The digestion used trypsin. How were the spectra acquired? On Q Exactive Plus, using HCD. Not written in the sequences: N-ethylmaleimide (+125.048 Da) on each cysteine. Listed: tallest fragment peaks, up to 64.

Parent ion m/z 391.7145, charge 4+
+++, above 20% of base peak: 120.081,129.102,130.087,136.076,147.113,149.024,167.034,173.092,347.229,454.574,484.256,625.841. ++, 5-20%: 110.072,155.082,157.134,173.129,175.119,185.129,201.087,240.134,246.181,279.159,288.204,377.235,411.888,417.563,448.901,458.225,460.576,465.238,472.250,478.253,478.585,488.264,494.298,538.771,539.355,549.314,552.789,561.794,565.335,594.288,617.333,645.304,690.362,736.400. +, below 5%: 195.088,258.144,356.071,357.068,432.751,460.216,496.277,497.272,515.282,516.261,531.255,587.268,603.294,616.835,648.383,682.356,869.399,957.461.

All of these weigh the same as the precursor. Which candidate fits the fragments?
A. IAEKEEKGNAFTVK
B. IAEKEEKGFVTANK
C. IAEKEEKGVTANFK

IAEKEEKGNAFTVK, candidate A. b and y ions matched in the spectrum: 15 for A, 12 for B and 12 for C.

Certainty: firm
Marked peaks: 147.113: y1 | 246.181: y2 | 347.229: y3 | 494.298: y4 | 565.335: y5 | 736.400: y7 | 432.751: y8++ | 497.272: y9++ | 561.794: y10++ | 625.841: y11++ | 417.563: y11+++ | 690.362: y12++ | 460.576: y12+++ | 484.256: y13+++ | 185.129: b2 | 129.102: y1-H2O | 130.087: y1-NH3 | 488.264: y9-H2O++ | 552.789: y10-H2O++ | 616.835: y11-H2O++ | 617.333: y11-NH3++ | 157.134: a2 | 173.092: int AE-CO | 201.087: int AE | 240.134: int EK-H2O | 258.144: int EK | 458.225: int AEKE | 515.282: int KEEK | 120.081: imm. F